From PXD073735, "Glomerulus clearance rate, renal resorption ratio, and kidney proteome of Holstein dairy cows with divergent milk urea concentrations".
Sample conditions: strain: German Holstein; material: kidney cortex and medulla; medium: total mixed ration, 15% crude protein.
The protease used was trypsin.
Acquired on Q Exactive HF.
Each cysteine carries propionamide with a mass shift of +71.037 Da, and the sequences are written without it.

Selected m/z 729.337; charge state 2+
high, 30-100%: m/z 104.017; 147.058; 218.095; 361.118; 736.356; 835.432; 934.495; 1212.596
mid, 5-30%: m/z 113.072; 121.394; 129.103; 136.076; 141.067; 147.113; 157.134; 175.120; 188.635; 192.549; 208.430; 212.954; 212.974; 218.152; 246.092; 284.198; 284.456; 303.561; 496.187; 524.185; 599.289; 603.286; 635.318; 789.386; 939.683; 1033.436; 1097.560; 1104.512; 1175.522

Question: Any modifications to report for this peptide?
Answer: None to report.

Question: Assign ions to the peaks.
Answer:
m/z 147.11: y1
m/z 218.15: y2
m/z 635.32: y6
m/z 736.36: y7
m/z 835.43: y8
m/z 934.50: y9
m/z 1097.56: y10
m/z 1212.60: y11
m/z 246.09: b2
m/z 361.12: b3
m/z 524.19: b4
m/z 129.10: y1-H2O
m/z 147.06: a1
m/z 218.10: a2
m/z 496.19: a4
m/z 136.08: immonium Y

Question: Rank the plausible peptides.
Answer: CADYVVTGSWSAK
Confidence: 0.99

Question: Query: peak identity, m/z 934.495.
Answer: The ion y9 gives the peak at m/z 934.495; it corresponds to the last 9 residues (VVTGSWSAK), charge 1+.

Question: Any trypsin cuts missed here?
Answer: Count: 0.

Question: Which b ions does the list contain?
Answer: b2, b3 and b4.

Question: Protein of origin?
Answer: Phosphoserine aminotransferase (PSAT1, A0A3S5ZPF7), residues 166 to 178.